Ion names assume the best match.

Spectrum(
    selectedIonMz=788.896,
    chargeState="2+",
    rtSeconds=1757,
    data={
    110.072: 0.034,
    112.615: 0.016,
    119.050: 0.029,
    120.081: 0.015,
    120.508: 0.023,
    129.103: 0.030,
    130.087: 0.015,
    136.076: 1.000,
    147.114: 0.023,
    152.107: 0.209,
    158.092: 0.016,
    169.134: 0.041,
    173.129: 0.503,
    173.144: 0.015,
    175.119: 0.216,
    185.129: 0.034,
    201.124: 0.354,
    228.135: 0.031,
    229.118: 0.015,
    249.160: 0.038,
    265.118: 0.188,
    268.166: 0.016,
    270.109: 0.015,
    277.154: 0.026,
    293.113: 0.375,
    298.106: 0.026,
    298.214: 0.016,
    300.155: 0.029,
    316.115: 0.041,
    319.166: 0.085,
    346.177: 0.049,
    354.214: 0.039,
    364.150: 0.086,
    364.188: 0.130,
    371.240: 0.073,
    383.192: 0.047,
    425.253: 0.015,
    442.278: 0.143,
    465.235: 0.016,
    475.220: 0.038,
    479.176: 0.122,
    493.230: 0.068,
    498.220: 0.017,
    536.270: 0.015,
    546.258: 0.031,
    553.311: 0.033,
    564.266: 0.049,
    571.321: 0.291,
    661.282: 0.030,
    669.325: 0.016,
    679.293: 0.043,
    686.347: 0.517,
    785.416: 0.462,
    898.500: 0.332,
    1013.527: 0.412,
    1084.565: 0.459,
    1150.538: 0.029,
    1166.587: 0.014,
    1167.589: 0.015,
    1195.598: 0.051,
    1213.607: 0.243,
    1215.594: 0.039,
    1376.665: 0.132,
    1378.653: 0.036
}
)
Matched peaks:
136.076 → immonium Y
158.092 → y1-17
173.129 → a2
175.119 → y1
201.124 → b2
229.118 → internal-DL
249.160 → internal-LY-28
265.118 → internal-YE-28
268.166 → internal-AK[Crotonyl]
277.154 → internal-LY
293.113 → internal-YE
298.106 → internal-EAD-18
300.155 → internal-ADL
316.115 → internal-EAD
346.177 → b3-18
354.214 → y2-17
364.150 → internal-YEA
364.188 → b3
371.240 → y2
425.253 → y3-17
442.278 → y3
465.235 → a4
475.220 → b4-18
479.176 → internal-YEAD
493.230 → b4
536.270 → a5
546.258 → b5-18
553.311 → y4-18
564.266 → b5
571.321 → y4
661.282 → b6-18
669.325 → y5-17
679.293 → b6
686.347 → y5
785.416 → y6
898.500 → y7
1013.527 → y8
1084.565 → y9
1195.598 → y10-18
1213.607 → y10
1376.665 → y11
Rank 1: SLYEADLVDEAK[Crotonyl]R [firm]
Chemical formula: C69H109N17O25
Intensity explained: 89%
Backbone bonds with an ion: 11 of 12
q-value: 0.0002
Precursor neutral mass: 1575.777 Da
Order not fixed by the main ion series: S1-L2

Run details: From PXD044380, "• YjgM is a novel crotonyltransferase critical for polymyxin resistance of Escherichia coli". Source organism: Escherichia coli. The peptides come from proteins digested with trypsin. Acquired on Q Exactive with HCD.